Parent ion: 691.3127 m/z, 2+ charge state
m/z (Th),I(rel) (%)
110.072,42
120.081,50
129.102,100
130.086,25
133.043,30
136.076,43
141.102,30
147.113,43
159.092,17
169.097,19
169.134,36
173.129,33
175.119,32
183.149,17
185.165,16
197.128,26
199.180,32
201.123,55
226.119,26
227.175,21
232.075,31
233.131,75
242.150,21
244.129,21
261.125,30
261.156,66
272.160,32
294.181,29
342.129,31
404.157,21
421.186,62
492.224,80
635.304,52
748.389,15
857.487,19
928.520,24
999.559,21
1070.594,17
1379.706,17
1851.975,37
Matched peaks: 129.102 = y1-H2O, 233.131 = a2, 635.304 = y5, 120.081 = immonium F, 147.113 = y1, 342.129 = internal PED, 261.125 = b2, 294.181 = y2, 197.128 = b2-CH4SO, 130.086 = y1-NH3, 748.389 = y6
Rank 1: M[Oxidation]LEEDLPEDFK
Confidence: 0.99
Calculated monoisotopic mass: 1380.6119 Da
Precursor mass error: -0.8 ppm
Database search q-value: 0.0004
Precursor neutral mass: 1380.611 Da

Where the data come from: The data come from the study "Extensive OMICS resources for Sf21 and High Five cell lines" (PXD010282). The study covers Spodoptera frugiperda and Trichoplusia ni. Conditions of this sample: strain: Sf21; material: cells; extract: tryptic peptides, high pH reversed-phase prefractionated; method: MaxQuant Andromeda peak list, HCD FTMS. Enzymatic digestion was performed using trypsin. Where isotope peaks gave a fragment's charge, it was converted to its singly charged m/z.